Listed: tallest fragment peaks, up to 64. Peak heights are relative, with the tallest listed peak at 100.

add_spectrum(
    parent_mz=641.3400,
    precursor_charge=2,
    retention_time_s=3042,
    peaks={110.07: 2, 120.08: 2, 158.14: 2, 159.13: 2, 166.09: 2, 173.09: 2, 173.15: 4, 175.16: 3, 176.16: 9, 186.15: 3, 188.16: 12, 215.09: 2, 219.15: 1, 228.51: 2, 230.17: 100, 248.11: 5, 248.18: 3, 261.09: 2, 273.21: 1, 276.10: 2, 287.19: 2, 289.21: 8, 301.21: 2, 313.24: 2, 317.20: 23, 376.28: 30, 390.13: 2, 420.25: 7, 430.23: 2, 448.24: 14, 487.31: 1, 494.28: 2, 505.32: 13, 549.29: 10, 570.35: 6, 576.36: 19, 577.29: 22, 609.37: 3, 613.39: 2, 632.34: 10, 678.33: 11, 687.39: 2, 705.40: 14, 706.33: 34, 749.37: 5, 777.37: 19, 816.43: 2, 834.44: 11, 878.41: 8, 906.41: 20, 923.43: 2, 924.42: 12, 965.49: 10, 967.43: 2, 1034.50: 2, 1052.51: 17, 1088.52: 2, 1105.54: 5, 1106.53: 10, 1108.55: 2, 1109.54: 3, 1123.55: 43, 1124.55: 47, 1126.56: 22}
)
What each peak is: 230.17 = intact tag; 706.33 = b4; 376.28 = y1; 317.20 = b1; 577.29 = b3; 906.41 = b6; 576.36 = y3; 777.37 = b5; 705.40 = y4; 448.24 = b2; 505.32 = y2; 678.33 = a4; 834.44 = y5; 549.29 = a3; 965.49 = y6; 632.34 = p-H2O++; 878.41 = a6; 289.21 = a1; 420.25 = a2; 749.37 = a5; 816.43 = y5-H2O; 687.39 = y4-H2O; 261.09 = internal-ME; 430.23 = b2-H2O; 390.13 = internal-MEE; 487.31 = y2-H2O
Assignment: (tmt)-SMEEAEK(tmt), probability 0.99
Chemical formula: C48[13C]8H94N10[15N]2O19S; Calculated mass: 1280.6688 Da; Matched intensity: 62%; Bond coverage: 6 of 6; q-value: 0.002; Source protein: Valine--tRNA ligase, mitochondrial (VAS1, P07806); Protein positions: 602-608; Species: Saccharomyces cerevisiae; Neutral mass: 1280.665 Da

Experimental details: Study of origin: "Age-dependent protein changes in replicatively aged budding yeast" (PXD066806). This sample is of Saccharomyces cerevisiae origin. The digesting enzyme was trypsin. The peptides were measured on Q Exactive.